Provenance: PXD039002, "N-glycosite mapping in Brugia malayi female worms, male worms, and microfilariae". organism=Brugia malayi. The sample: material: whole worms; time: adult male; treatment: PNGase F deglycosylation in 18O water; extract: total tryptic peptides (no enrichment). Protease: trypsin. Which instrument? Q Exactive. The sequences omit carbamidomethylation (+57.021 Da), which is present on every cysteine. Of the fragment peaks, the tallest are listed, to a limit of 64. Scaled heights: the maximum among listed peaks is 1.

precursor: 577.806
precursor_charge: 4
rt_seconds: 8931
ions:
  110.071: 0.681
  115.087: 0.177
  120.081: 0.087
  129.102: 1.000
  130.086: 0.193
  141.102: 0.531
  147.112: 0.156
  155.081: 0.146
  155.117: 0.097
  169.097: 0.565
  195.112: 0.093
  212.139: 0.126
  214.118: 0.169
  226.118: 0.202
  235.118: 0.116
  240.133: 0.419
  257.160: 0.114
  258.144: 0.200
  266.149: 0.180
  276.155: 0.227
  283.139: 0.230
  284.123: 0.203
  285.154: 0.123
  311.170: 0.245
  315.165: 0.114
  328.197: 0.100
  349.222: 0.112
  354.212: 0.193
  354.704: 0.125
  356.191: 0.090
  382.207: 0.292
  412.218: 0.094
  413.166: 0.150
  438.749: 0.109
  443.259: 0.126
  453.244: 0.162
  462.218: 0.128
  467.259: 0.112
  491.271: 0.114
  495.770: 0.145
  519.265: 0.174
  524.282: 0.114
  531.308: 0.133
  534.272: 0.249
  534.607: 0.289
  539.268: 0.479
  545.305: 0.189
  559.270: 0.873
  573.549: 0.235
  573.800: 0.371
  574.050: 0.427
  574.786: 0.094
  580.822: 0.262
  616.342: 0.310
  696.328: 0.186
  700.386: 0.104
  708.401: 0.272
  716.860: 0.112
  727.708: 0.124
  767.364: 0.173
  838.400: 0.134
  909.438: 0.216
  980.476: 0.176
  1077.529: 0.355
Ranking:
1) KADKPPAPAGGVAAPAAAAHPGEEK [almost certain]
Modified residues: none; Formula: C101H162N30O32; Bonds covered: 18 of 24; Protein's organism: Brugia malayi
Ions assigned: {"immonium H": 110.071, "y1-H2O": 129.102, "y1-NH3": 130.086, "internal PA-CO": 141.102, "y1": 147.112, "internal PG": 155.081, "internal PA": 169.097, "internal PP": 195.112, "internal GGV": 214.118, "internal PAG": 226.118, "internal HP": 235.118, "internal APA": 240.133, "y2-H2O": 258.144, "internal PPA": 266.149, "y2": 276.155, "internal PAGG": 283.139, "internal PGE": 284.123, "internal AGGV": 285.154, "internal AAPA": 311.170, "b3": 315.165, "b7^2": 354.704, "internal PAGGV": 382.207, "internal ADKP": 412.218, "internal PGEE": 413.166, "b9^2": 438.749, "b4": 443.259, "internal PAGGVA": 453.244, "y4": 462.218, "b10^2": 467.259, "b11^2": 495.770, "internal PAAAAH": 519.265, "y18^3": 534.272, "y18^3+i": 534.607, "y11^2": 539.268, "b12^2": 545.305, "y5": 559.270, "parent-NH3^4": 573.549, "parent-NH3^4+i": 573.800, "parent-NH3^4+2i": 574.050, "y12^2": 574.786, "b13^2": 580.822, "b14^2": 616.342, "y6": 696.328, "b16^2": 700.386, "b7": 708.401, "y16^2": 716.860, "y7": 767.364, "y8": 838.400, "y9": 909.438, "y10": 980.476, "y11": 1077.529}